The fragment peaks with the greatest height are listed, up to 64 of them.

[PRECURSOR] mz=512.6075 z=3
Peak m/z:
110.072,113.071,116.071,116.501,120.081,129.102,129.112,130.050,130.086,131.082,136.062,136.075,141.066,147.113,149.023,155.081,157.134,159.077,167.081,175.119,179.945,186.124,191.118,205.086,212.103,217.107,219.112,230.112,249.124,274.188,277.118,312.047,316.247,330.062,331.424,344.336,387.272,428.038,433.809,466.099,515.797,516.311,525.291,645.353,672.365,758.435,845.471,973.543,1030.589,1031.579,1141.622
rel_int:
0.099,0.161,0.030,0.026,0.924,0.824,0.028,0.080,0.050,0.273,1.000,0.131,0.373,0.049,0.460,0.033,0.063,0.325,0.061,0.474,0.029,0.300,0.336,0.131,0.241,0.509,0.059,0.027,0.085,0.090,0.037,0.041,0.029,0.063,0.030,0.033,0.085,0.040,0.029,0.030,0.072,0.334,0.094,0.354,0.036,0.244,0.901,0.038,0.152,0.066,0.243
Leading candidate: GTAFEGKSLEEIVR, 0.99
Modifications: none
Monoisotopic mass: 1534.7991 Da
Mass error: +1.0 ppm
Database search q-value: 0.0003
Precursor neutral mass: 1534.801 Da
Peak annotations:
120.081 → immonium F
129.112 → immonium R
131.082 → a2
141.066 → b2-H2O
159.077 → b2
175.119 → y1
186.124 → internal GK
191.118 → internal AF-CO
212.103 → b3-H2O
219.112 → internal AF
230.112 → b3
249.124 → internal FE-CO
274.188 → y2
277.118 → internal FE
387.272 → y3
515.797 → y9²⁺
516.311 → y4
645.353 → y5
758.435 → y6
845.471 → y7
1030.589 → y9
1141.622 → y10-H2O

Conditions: The protein sample was treated with trypsin for digestion.